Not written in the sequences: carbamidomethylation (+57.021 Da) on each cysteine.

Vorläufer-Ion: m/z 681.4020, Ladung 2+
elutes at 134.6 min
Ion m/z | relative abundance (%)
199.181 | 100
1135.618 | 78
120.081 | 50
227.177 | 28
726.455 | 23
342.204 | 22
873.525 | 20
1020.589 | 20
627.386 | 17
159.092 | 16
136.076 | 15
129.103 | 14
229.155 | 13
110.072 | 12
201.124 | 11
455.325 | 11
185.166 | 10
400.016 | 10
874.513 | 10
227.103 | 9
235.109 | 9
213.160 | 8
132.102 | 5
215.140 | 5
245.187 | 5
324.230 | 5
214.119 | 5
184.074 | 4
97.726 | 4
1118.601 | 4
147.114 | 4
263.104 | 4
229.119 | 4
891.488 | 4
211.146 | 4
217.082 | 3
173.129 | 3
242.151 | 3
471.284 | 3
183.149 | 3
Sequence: LIDFFVRPEIL - secure
PTMs: none
Theoretical neutral mass: 1360.7755 Da
Precursor mass error: +10.3 ppm
Intensity explained: 71%
Bond coverage: 8 of 10
Taxon: Nematostella vectensis
Measured neutral mass: 1360.789 Da
Specificity: one end was not made by the enzyme
Order taken from the database: P8-E9
Explained peaks: 120.08 = imm(F), 132.10 = y(1), 199.18 = a(2), 201.12 = int(ID-CO), 227.10 = int(PE), 227.18 = b(2), 229.12 = int(ID), 235.11 = int(DF-CO), 245.19 = y(2), 263.10 = int(DF), 342.20 = b(3), 471.28 = y(4), 627.39 = y(5), 726.46 = y(6), 873.53 = y(7), 1020.59 = y(8), 1118.60 = y(9)-NH3, 1135.62 = y(9)

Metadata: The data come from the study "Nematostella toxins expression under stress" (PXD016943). Species sampled: Nematostella vectensis. The sample: material: whole polyps (3 females pooled); strain: North Carolina population; treatment: control (20 °C, normal conditions). Proteins were proteolysed with trypsin. MS/MS on Q Exactive, fragmentation by HCD.